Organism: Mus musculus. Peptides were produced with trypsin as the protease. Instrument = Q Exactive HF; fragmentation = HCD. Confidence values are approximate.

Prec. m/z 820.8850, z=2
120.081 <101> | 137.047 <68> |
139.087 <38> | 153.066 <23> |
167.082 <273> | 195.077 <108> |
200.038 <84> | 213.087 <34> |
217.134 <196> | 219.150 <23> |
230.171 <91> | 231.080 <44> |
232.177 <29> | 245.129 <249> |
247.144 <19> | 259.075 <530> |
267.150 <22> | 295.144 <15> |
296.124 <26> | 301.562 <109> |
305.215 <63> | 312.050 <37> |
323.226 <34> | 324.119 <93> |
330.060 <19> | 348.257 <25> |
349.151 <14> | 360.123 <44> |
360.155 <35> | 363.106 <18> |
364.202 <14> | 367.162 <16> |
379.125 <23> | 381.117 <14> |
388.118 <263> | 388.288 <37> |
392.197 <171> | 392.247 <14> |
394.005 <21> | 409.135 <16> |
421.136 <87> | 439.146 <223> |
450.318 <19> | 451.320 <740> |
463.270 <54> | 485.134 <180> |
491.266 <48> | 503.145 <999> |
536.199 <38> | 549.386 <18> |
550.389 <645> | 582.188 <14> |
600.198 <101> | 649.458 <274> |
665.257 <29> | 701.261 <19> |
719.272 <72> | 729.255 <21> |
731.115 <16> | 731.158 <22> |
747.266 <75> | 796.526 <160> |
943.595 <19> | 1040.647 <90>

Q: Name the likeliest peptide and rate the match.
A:
1. (+42.01)-S(+79.97)M(+15.99)EDPFFVVK(+304.21) | almost certain

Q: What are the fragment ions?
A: Imm-F (120.081), int(DP) (213.087), int(PF-CO) (217.134), int(FV-CO) (219.150), int(PF) (245.129), int(FV) (247.144), b2-H3PO4 (259.075), int(FF-CO) (267.150), int(FF) (295.144), cleaved tag (305.215), int(DPF) (360.155), b3-H3PO4 (388.118), int(PFF) (392.197), y1 (451.320), int(PFFV) (491.266), b4-H3PO4 (503.145), y2 (550.389), b5-H3PO4 (600.198), y3 (649.458), b6-H3PO4 (747.266), y4 (796.526), y5 (943.595), y6 (1040.647)